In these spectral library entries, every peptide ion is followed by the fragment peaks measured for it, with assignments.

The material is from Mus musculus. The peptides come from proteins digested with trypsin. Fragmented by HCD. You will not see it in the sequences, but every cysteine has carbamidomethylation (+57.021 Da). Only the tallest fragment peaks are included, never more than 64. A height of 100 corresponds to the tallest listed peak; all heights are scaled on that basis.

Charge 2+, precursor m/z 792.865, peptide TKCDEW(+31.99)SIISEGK
[102.055, 2](imm. E) [110.071, 3]
[129.102, 100](y1-18) [130.086, 5](y1-17)
[133.043, 4](imm. C(cam)) [136.076, 2]
[138.055, 2] [147.113, 9](y1)
[150.621, 2] [175.119, 2]
[185.129, 3] [186.124, 7](y2-18)
[195.113, 2] [204.081, 3]
[204.135, 28](y2) [212.140, 8](b2-18)
[213.124, 2](b2-17) [230.150, 24](b2)
[276.065, 3](CD internal) [281.161, 2]
[315.167, 6](y3-18) [317.128, 3]
[333.178, 6](y3) [390.181, 9](b3)
[402.199, 2](y4-18) [405.108, 4](CDE internal)
[420.210, 37](y4) [505.209, 5](b4)
[512.725, 2] [532.168, 2]
[533.294, 17](y5) [623.178, 4](CDEW(+31.99) internal)
[634.250, 2](b5) [645.254, 2]
[646.379, 4](y6) [678.296, 2](y11(2+))
[692.199, 4] [710.211, 4]
[733.411, 7](y7) [742.342, 11](y12(2+))
[777.290, 2] [783.858, 3](precursor-18(2+))
[795.300, 3] [805.284, 5]
[823.295, 4] [852.321, 2](b6)
[934.454, 3](y8-17) [936.379, 3]
[939.353, 5](b7) [951.393, 2]
[951.481, 7](y8) [1024.442, 3](a8)
[1034.426, 4](b8-18) [1052.437, 10](b8)
[1064.473, 2] [1080.524, 8](y9)
[1137.525, 2](a9) [1147.511, 2](b9-18)
[1165.521, 6](b9) [1195.551, 14](y10)
[1247.572, 2] [1337.571, 4](y11-18)
[1355.582, 38](y11) [1381.596, 2](b11)
Reliability: good, 90%

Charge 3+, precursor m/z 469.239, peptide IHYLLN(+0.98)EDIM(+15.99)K
[102.055, 23](imm. E) [110.071, 12](imm. H)
[120.080, 7] [129.102, 18](y1-18)
[130.050, 5] [130.086, 9](y1-17)
[136.075, 8](imm. Y) [147.112, 17](y1)
[166.061, 11] [171.149, 5]
[175.086, 3] [175.118, 3]
[182.044, 3] [199.071, 4]
[201.123, 7](LN(+0.98)-28 internal) [212.139, 3]
[217.081, 12](N(+0.98)E-28 internal) [221.091, 18]
[221.128, 7] [223.155, 4](a2)
[229.118, 8](LN(+0.98) internal) [230.149, 13](y2-64)
[234.123, 9] [245.076, 10](N(+0.98)E internal)
[249.123, 3] [249.159, 3]
[250.154, 13] [251.150, 50](b2)
[272.171, 3] [276.136, 3](y2-18)
[294.147, 29](y2) [301.129, 6](HY internal)
[329.123, 3] [343.233, 5](y3-64)
[360.103, 14](N(+0.98)ED internal) [365.218, 4]
[369.735, 9] [396.202, 6](b3-18)
[407.231, 10](y3) [414.212, 100](b3)
[442.207, 15] [445.192, 3]
[458.260, 18](y4-64) [460.228, 11]
[473.186, 4](LN(+0.98)ED internal) [480.244, 3]
[499.302, 9](a4) [522.258, 25](y4)
[527.296, 44](b4) [555.240, 4]
[569.291, 5] [581.292, 9]
[587.302, 7](y5-64) [633.289, 6](y5-18)
[640.380, 8](b5) [642.323, 3]
[651.299, 14](y5) [680.360, 5]
[684.318, 4] [702.330, 24](y6-64)
[738.464, 3] [748.315, 3](y6-18)
[755.406, 5](b6) [766.327, 24](y6)
Reliability: firm, 99%

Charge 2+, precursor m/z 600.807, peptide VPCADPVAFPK
[101.107, 2](imm. K) [102.055, 3]
[110.071, 3] [111.610, 2]
[115.087, 9] [117.066, 3]
[120.081, 27](imm. F) [129.102, 22](y1-18)
[130.086, 5](y1-17) [133.043, 11](imm. C(cam))
[147.113, 17](y1) [162.088, 4]
[169.134, 26](a2) [175.119, 4]
[197.129, 19](b2) [204.080, 5](CA-28 internal)
[226.119, 3] [226.155, 15](y2-18)
[227.103, 4] [230.096, 19](PC-28 internal)
[232.075, 3](CA internal) [238.119, 5]
[244.166, 96](y2) [258.091, 31](PC internal)
[268.166, 10](PVA internal) [329.128, 13](PCA internal)
[341.146, 14] [347.102, 10](CAD internal)
[357.159, 7](b3) [374.240, 7]
[383.193, 6](ADPV internal) [387.239, 5]
[391.234, 20](y3) [415.234, 13](PVAF internal)
[426.235, 6] [428.196, 3](b4)
[444.155, 51](PCAD internal) [454.230, 11]
[462.271, 12](y4) [502.747, 7](y9(2+))
[503.282, 2] [515.191, 2]
[530.262, 6] [543.224, 13](b5)
[551.274, 100](y10(2+)) [572.363, 3]
[582.325, 2] [591.224, 3]
[612.282, 2](a6) [614.260, 7]
[640.276, 9](b6) [658.393, 56](y6)
[711.313, 20] [739.345, 4](b7)
[761.330, 15] [773.420, 16](y7)
[810.382, 8](b8) [830.388, 4]
[844.457, 38](y8) [858.383, 21]
[957.450, 3](b9) [987.463, 2](y9-17)
[1004.488, 55](y9) [1101.541, 9](y10)
Reliability: firm, 99%

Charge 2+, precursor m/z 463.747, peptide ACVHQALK
[101.071, 7](imm. Q) [110.071, 42](imm. H)
[115.087, 26] [129.102, 74](y1-18)
[130.086, 73](y1-17) [133.043, 9](imm. C(cam))
[147.113, 99](y1) [155.093, 5]
[197.128, 7] [200.103, 6](QA internal)
[204.080, 38](a2) [209.140, 5](VH-28 internal)
[215.048, 37] [218.150, 7]
[232.075, 96](b2) [232.111, 21](CV-28 internal)
[237.134, 18](VH internal) [240.134, 16]
[249.098, 5] [260.106, 5](CV internal)
[260.197, 19](y2) [266.125, 31](HQ internal)
[298.634, 11](b5(2+)) [298.679, 16](y5(2+))
[313.187, 8](QAL internal) [319.151, 7]
[320.155, 16] [331.143, 5](b3)
[331.234, 20](y3) [334.153, 6](b6(2+))
[337.162, 17](HQA internal) [348.213, 13](y6(2+))
[365.157, 6] [365.193, 18](VHQ internal)
[376.697, 4] [397.165, 7](CVH internal)
[419.715, 9](y7-17(2+)) [428.229, 46](y7(2+))
[436.230, 20](VHQA internal) [440.207, 11](a4)
[441.282, 13](y4-18) [442.266, 19](y4-17)
[450.246, 19](HQAL internal) [455.279, 7]
[459.292, 38](y4) [468.202, 19](b4)
[485.229, 11] [521.319, 4]
[525.224, 7](CVHQ internal) [549.314, 18]
[561.314, 5] [568.266, 5](a5)
[578.341, 7] [579.322, 5](y5-17)
[596.262, 51](b5) [596.351, 100](y5)
[639.303, 10](a6) [650.271, 4](b6-17)
[667.298, 67](b6) [695.420, 84](y6)
[709.345, 11] [752.387, 7](a7)
[780.382, 17](b7) [855.451, 15](y7)
Reliability: firm, 99%